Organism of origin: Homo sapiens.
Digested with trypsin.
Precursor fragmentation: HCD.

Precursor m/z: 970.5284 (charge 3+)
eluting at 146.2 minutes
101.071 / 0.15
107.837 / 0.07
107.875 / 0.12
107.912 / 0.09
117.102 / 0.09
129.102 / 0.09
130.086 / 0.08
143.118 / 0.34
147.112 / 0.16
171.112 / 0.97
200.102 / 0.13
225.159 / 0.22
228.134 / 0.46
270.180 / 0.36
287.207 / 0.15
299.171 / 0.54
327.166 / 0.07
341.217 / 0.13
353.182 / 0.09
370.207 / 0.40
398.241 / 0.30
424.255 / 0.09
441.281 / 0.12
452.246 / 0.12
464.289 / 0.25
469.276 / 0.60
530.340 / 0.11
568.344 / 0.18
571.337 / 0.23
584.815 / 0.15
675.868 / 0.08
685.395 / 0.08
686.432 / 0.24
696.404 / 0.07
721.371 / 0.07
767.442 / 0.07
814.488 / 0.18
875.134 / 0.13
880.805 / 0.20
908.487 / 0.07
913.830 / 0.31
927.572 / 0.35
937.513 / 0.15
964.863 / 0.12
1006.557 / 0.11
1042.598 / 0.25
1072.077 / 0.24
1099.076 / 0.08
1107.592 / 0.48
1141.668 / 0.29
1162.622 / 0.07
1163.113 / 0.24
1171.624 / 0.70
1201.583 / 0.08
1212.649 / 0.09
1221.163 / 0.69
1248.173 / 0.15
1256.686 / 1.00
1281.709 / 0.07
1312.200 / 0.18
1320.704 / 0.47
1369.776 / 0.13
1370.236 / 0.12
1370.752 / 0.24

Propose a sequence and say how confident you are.
VAVQAVQAMNRIC[+57.0215]VLDVDLQGVRNIK (prob. 0.99)

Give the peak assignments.
101.071 -> Q immonium | 129.102 -> y1-18 | 130.086 -> y1-17 | 143.118 -> a2 | 147.112 -> y1 | 171.112 -> b2 | 200.102 -> internal QA | 228.134 -> internal VQ | 270.180 -> b3 | 299.171 -> internal AVQ | 370.207 -> internal AVQA | 398.241 -> b4 | 441.281 -> a5 | 452.246 -> b5-17 | 464.289 -> y8^2 | 469.276 -> b5 | 530.340 -> y4 | 568.344 -> b6 | 571.337 -> y10^2 | 584.815 -> b11^2 | 685.395 -> y12^2 | 686.432 -> y6 | 696.404 -> b7 | 721.371 -> b13^2 | 767.442 -> b8 | 814.488 -> y7 | 880.805 -> y23^3 | 913.830 -> y24^3 | 927.572 -> y8 | 937.513 -> y25^3 | 964.863 -> prec-17^3 | 1006.557 -> y17^2 | 1042.598 -> y9 | 1072.077 -> y18^2 | 1099.076 -> y19-17^2 | 1107.592 -> y19^2 | 1141.668 -> y10 | 1162.622 -> y20-18^2 | 1163.113 -> y20-17^2 | 1171.624 -> y20^2 | 1212.649 -> y21-17^2 | 1221.163 -> y21^2 | 1248.173 -> y22-17^2 | 1256.686 -> y11 | 1281.709 -> b12 | 1312.200 -> y23-17^2 | 1320.704 -> y23^2 | 1369.776 -> y12 | 1370.236 -> y24^2